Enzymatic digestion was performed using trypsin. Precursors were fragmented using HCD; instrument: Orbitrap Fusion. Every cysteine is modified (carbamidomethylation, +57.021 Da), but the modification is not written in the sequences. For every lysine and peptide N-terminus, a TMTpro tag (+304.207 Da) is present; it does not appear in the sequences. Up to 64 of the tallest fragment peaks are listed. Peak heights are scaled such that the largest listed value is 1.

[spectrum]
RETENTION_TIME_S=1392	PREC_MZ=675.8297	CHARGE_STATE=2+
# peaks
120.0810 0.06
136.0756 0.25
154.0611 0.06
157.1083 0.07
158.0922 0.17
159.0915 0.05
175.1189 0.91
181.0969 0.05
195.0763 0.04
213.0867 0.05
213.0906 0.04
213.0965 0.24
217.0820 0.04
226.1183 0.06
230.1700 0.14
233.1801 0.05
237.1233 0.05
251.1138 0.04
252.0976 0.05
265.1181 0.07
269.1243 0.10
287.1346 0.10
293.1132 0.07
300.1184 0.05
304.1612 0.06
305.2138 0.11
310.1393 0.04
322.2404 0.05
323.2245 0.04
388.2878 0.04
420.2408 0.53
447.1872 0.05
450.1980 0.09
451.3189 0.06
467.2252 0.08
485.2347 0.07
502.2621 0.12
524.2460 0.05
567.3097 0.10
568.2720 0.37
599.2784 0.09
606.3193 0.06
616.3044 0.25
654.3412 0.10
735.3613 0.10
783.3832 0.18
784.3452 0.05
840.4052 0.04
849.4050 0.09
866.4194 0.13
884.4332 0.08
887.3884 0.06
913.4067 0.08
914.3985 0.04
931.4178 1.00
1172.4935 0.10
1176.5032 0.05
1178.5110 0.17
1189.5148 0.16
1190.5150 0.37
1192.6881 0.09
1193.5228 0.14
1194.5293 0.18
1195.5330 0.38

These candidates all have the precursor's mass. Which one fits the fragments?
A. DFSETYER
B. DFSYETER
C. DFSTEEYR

Best fit: A
Per candidate, the matched b and y ions number 11 for A, 7 for B and 8 for C.

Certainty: 99%
Peaks accounted for:
175.1189: y1
304.1612: y2
467.2252: y3
568.2720: y4
784.3452: y6
931.4178: y7
420.2408: b1
567.3097: b2
654.3412: b3
783.3832: b4
884.4332: b5
157.1083: y1-H2O
158.0922: y1-NH3
287.1346: y2-NH3
450.1980: y3-NH3
913.4067: y7-H2O
866.4194: b5-H2O
217.0820: internal SE
237.1233: internal TY-CO
265.1181: internal TY
293.1132: internal YE
120.0810: imm(F)
136.0756: imm(Y)
305.2138: cleaved tag